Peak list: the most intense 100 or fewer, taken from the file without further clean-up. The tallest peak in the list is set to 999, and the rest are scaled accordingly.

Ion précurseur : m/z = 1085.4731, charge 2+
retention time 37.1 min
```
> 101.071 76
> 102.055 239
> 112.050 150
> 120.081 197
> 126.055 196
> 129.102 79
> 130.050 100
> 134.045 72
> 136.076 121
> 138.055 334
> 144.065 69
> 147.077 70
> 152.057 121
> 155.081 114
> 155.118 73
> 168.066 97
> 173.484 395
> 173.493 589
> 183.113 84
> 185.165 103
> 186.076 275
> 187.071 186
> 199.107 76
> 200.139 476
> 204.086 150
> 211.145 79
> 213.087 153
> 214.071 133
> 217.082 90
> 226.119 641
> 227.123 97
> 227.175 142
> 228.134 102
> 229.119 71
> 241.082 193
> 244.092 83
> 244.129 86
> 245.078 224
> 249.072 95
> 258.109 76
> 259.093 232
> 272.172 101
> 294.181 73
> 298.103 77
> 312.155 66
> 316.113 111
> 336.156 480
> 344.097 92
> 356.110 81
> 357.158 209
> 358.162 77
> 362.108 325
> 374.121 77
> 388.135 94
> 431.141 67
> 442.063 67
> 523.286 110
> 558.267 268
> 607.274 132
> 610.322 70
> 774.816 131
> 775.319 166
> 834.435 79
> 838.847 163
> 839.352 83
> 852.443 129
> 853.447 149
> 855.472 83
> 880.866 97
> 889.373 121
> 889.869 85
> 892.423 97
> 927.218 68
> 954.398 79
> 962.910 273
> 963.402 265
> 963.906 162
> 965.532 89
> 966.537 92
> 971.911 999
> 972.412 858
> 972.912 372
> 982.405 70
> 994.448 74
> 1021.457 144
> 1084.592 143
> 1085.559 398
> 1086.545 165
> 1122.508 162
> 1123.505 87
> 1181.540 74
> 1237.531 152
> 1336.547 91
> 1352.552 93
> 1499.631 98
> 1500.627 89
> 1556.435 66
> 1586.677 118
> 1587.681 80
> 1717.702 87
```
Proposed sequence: NIPQMSFDDTEREPDQTF (prob. 99%)
PTMs: none
Chemical formula: C92H136N24O35S
Share of listed intensity explained: 32%
Cleavages seen: 10 of 17
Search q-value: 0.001
Protein match: PITH domain-containing protein 1 (PITHD1, Q9GZP4)
Residues: 110-127
Peptide ends: one end was not made by the enzyme
Residues whose order the peaks leave open: N1-I2, P3-Q4, R12-E13, P14-F18
Peak annotations: y5+ at 607.274 | y7+ at 892.423 | y8+ at 1021.457 | y9+ at 1122.508 | y10+ at 1237.531 | y11+ at 1352.552 | y12+ at 1499.631 | y13+ at 1586.677 | y14+ at 1717.702 | y16++ at 971.911 | b2+ at 228.134 | y16-H2O++ at 962.910 | a2+ at 200.139 | internal PQM at 357.158 | imm Q at 101.071 | imm E at 102.055 | imm F at 120.081 | internal PQM M+1 at 358.162 | y16++ M+1 at 972.412 | y16++ M+2 at 972.912 | y9+ M+1 at 1123.505 | y12+ M+1 at 1500.627 | y13+ M+1 at 1587.681

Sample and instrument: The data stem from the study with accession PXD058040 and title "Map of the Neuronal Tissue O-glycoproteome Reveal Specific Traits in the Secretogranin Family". The sample was prepared from Homo sapiens. Experimental condition: strain: SH-SY5Y; material: conditioned culture medium (secretome); genotype: wild type; medium: serum-free RPMI. Digest: trypsin. Which instrument and fragmentation? Orbitrap Fusion and HCD.